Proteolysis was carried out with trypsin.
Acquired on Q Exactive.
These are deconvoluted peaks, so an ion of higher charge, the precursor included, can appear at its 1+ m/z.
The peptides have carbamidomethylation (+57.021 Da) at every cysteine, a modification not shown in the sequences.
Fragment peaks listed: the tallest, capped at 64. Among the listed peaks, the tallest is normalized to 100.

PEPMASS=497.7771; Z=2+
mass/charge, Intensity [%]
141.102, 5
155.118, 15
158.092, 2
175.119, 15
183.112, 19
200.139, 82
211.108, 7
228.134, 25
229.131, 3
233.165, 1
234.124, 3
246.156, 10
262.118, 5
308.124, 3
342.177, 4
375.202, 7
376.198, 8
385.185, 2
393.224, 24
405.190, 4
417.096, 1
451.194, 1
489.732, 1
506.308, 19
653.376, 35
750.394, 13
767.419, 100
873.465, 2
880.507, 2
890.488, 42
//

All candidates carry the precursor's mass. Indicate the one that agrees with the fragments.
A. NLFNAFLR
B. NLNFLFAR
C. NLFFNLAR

It is B, NLNFLFAR.

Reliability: confident
Fragment ions:
* 175.119 = y1
* 246.156 = y2
* 393.224 = y3
* 506.308 = y4
* 653.376 = y5
* 767.419 = y6
* 880.507 = y7
* 228.134 = b2
* 342.177 = b3
* 158.092 = y1-NH3
* 229.131 = y2-NH3
* 376.198 = y3-NH3
* 750.394 = y6-NH3
* 211.108 = b2-NH3
* 200.139 = a2
* 234.124 = internal NF-CO
* 262.118 = internal NF
* 375.202 = internal LNF